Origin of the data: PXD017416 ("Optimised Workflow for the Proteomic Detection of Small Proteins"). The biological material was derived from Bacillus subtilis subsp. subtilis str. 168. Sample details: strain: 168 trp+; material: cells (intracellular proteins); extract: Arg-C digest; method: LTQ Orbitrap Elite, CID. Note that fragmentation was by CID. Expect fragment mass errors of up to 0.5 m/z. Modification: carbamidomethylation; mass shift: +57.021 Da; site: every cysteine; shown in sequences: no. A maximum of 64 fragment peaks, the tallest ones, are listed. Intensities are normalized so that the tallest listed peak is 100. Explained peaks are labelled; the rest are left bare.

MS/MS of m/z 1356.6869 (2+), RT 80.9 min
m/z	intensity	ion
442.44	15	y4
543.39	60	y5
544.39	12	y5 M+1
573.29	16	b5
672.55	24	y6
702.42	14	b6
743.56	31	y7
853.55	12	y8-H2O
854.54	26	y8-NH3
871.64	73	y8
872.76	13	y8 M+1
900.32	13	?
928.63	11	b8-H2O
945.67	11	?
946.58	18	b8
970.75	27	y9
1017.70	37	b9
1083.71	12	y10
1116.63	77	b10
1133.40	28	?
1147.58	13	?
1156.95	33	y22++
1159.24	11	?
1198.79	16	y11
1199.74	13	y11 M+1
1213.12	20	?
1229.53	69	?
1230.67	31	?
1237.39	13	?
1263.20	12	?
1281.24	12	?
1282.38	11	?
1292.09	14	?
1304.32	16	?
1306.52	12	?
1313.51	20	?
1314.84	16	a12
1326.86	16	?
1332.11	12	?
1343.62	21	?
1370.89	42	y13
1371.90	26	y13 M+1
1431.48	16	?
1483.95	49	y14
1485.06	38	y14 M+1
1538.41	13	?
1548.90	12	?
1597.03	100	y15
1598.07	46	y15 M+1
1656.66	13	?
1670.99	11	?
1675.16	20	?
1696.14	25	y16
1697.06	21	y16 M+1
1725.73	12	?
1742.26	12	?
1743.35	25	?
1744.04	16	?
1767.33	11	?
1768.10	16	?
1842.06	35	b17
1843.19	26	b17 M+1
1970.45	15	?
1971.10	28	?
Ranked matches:
1) (+26)-NFIGDEPFAVLLGDDIVQAETPGLR (good, 90%)
Modified residues: an acetaldehyde adduct on the N-terminus
Theoretical neutral mass: 2711.3806 Da
Error: -7.9 ppm
Share of listed intensity explained: 63%
Bonds covered: 16 of 24
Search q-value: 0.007
Neutral mass: 2711.359 Da
Residues whose order the peaks leave open: N1-I3, G4-D5, P7-F8, G13-D14, P22-R25